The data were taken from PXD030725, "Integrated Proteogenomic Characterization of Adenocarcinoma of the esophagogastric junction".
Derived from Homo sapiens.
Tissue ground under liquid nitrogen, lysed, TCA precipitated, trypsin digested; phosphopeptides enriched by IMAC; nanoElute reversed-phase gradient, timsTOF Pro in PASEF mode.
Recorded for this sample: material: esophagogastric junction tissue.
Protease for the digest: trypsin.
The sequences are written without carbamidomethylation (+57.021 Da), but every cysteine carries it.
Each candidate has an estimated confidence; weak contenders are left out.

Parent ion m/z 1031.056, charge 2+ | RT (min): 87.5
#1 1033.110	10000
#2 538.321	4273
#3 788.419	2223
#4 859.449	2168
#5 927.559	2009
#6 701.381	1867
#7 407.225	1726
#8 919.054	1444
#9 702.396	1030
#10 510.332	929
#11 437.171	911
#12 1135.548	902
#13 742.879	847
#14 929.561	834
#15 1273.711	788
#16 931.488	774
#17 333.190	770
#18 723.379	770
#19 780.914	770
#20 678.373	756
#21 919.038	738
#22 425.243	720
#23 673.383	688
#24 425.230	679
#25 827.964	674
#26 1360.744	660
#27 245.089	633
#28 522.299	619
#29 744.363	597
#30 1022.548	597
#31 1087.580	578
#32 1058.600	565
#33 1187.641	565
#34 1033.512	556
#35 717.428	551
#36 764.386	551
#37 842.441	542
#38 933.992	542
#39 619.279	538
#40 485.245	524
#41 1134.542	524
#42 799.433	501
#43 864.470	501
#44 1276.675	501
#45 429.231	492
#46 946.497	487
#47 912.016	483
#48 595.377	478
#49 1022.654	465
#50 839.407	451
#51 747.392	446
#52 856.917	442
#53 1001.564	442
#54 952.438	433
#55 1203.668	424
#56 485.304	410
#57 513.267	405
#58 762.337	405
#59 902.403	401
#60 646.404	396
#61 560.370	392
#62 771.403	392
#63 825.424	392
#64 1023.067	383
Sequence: PVLDIYSASGMPLASLLWK 99%
Modifications: none
Calculated monoisotopic mass: 2060.1016 Da
Intensity explained: 36%
Backbone bonds with an ion: 11 of 18
Species: Homo sapiens
Neutral mass: 2060.097 Da
Peak identities:
y2	333.190
b4-H2O	407.225
b4	425.243
b5	538.321
internal PLASLL	595.377
y5	646.404
b6	701.381
y6	717.428
b7	788.419
b8	859.449
y8	927.559
b9	946.497
precursor-NH3 2+	1022.548
y9	1058.600
b11	1134.542
y12	1273.711
y13	1360.744